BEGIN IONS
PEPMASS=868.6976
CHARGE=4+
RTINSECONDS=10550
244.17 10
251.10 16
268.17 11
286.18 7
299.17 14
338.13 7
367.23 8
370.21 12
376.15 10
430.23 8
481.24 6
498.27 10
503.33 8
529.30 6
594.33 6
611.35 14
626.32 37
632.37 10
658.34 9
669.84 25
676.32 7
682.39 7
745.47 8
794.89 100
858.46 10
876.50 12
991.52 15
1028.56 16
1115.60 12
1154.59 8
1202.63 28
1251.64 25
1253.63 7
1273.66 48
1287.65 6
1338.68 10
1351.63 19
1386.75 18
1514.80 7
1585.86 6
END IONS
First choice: ERSVPHLQKVFDRYKSYSPYDMLESIRK
Probability correct: 90%
Next best: none close
Modifications: none | Elemental formula: C156H243N43O45S | Matched intensity: 50% | Precursor neutral mass: 3470.761 Da
Fragment annotation: y(4) at 503.33; y(5) at 632.37; y(6) at 745.47; y(7) at 876.50; y(8) at 991.52; y(9) at 1154.59; y(10) at 1251.64; y(10)++ at 626.32; y(11) at 1338.68; y(11)++ at 669.84; y(13)++ at 794.89; b(9)-H2O++ at 529.30; int SY at 251.10; int SYS at 338.13; int PYD at 376.15

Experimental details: The sample derives from Homo sapiens. Sample details: material: high-grade serous ovarian tumour tissue; clinical group: high-grade serous ovarian cancer. Fragmented by HCD.